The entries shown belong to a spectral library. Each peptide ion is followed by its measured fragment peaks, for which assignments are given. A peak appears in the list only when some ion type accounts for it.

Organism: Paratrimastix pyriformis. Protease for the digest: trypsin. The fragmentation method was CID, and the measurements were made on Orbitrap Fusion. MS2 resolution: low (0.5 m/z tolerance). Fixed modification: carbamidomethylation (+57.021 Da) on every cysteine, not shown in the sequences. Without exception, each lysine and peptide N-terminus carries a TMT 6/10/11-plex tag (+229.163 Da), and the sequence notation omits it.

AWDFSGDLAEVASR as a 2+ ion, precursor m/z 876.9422
273.29 | 0.041 a1+
301.36 | 0.115 b1+
316.13 | 0.035 y3-NH3+
432.22 | 0.141 y4+
487.17 | 0.126 b2+
561.26 | 0.093 y5+
602.23 | 1.000 b3+
603.25 | 0.067 b3+ iso1
632.23 | 0.053 y6+
721.55 | 0.058 a4+
745.41 | 0.776 y7+
746.45 | 0.056 y7+ iso1
749.29 | 0.111 b4+
750.33 | 0.034 b4+ iso1
836.34 | 0.070 b5+
837.35 | 0.045 b5+ iso1
867.94 | 0.370 p-H2O++
917.46 | 0.072 y9+
1004.52 | 0.172 y10+
1008.49 | 0.768 b7+
1121.67 | 0.119 b8+
1133.44 | 0.036 y11-H2O+
1151.64 | 0.996 y11+
1152.46 | 0.189 y11+ iso1
1192.57 | 0.109 b9+
1266.69 | 0.223 y12+
1321.66 | 0.232 b10+
1322.56 | 0.029 b10+ iso1
1420.89 | 0.101 b11+
1452.83 | 0.255 y13+
1491.71 | 0.027 b12+
1578.83 | 0.042 b13+
Chance of being right: 99%